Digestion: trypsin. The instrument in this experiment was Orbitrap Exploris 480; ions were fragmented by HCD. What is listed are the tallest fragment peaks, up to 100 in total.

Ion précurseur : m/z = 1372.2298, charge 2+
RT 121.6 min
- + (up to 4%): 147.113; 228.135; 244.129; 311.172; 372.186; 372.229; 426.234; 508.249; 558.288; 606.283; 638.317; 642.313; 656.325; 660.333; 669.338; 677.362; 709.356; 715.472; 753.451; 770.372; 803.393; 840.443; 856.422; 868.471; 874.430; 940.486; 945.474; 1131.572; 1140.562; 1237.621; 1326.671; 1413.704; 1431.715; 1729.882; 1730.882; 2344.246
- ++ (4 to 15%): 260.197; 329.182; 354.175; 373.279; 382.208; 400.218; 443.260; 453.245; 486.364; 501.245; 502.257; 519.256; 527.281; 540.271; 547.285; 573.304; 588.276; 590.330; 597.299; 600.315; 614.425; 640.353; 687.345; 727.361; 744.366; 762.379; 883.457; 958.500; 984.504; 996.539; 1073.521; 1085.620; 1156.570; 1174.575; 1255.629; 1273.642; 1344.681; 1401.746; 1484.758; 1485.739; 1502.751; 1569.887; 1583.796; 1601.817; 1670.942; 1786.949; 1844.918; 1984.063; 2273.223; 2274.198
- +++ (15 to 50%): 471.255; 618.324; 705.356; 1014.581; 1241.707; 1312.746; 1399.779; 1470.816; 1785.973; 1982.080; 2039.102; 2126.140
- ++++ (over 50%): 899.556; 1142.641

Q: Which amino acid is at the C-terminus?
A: It is lysine (K).

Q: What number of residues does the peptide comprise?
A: A total of 29 residues.

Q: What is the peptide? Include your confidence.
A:
1. AGVTAAFSGPVDTVASAVGADPSTQILLK [very strong]

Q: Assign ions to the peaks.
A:
147.113	y1+
260.197	y2+
373.279	y3+
486.364	y4+
614.425	y5+
715.472	y6+
899.556	y8+
1014.581	y9+
1085.620	y10+
1142.641	y11+
1241.707	y12+
1312.746	y13+
1399.779	y14+
1470.816	y15+
1569.887	y16+
1670.942	y17+
1785.973	y18+
1982.080	y20+
2039.102	y21+
2126.140	y22+
2273.223	y23+
2344.246	y24+
228.135	b3+
329.182	b4+
400.218	b5+
471.255	b6+
618.324	b7+
705.356	b8+
762.379	b9+
958.500	b11+
1073.521	b12+
1174.575	b13+
1273.642	b14+
1344.681	b15+
1431.715	b16+
1502.751	b17+
1601.817	b18+
1729.882	b20+
1844.918	b21+
311.172	b4-H2O+
382.208	b5-H2O+
453.245	b6-H2O+
600.315	b7-H2O+
687.345	b8-H2O+
744.366	b9-H2O+
940.486	b11-H2O+
1156.570	b13-H2O+
1255.629	b14-H2O+
1326.671	b15-H2O+
1413.704	b16-H2O+
1583.796	b18-H2O+
443.260	a6+
590.330	a7+
677.362	a8+
244.129	internal-TAA
527.281	internal-PSTQI
1730.882	b20+ M+1

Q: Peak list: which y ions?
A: y1, y2, y3, y4, y5, y6, y8, y9, y10, y11, y12, y13, y14, y15, y16, y17, y18, y20, y21, y22, y23 and y24.

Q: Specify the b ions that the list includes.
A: b3, b4, b5, b6, b7, b8, b9, b11, b12, b13, b14, b15, b16, b17, b18, b20 and b21.